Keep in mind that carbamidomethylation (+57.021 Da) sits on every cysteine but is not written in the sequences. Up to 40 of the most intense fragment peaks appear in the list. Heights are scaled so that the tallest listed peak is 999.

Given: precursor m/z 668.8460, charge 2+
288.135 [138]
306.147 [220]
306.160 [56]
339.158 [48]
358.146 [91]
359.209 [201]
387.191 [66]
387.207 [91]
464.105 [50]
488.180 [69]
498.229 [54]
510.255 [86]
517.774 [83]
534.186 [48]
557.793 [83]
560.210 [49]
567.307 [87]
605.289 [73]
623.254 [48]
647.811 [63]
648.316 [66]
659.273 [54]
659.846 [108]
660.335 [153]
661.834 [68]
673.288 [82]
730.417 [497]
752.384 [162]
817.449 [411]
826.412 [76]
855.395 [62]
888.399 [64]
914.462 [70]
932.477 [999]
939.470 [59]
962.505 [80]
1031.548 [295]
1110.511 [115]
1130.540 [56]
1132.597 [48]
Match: GFTVDSPEMILK
Conf.: 90%
Modified residues: none
Mass error: +2.2 ppm
Explained intensity: 61%
Bond coverage: 5 of 11
Interpreted peaks:
288.135 [138] (b3-H2O+)
306.147 [220] (b3+)
306.160 [56] (?)
339.158 [48] (?)
358.146 [91] (int(PEM))
359.209 [201] (?)
387.191 [66] (?)
387.207 [91] (b4-H2O+)
464.105 [50] (?)
488.180 [69] (?)
498.229 [54] (?)
510.255 [86] (?)
517.774 [83] (?)
534.186 [48] (?)
557.793 [83] (y10-H2O++)
560.210 [49] (?)
567.307 [87] (?)
605.289 [73] (?)
623.254 [48] (?)
647.811 [63] (?)
648.316 [66] (?)
659.273 [54] (?)
659.846 [108] (parent-H2O++)
660.335 [153] (parent-NH3++)
661.834 [68] (?)
673.288 [82] (?)
730.417 [497] (y6+)
752.384 [162] (?)
817.449 [411] (y7+)
826.412 [76] (?)
855.395 [62] (?)
888.399 [64] (?)
914.462 [70] (y8-H2O+)
932.477 [999] (y8+)
939.470 [59] (?)
962.505 [80] (?)
1031.548 [295] (y9+)
1110.511 [115] (?)
1130.540 [56] (?)
1132.597 [48] (y10+)

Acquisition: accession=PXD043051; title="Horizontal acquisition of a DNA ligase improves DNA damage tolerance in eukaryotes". Species of origin: Adineta vaga. Recorded for this sample: material: whole animal soluble protein extract. Proteins were subjected to digestion with trypsin. Measured on timsTOF Pro.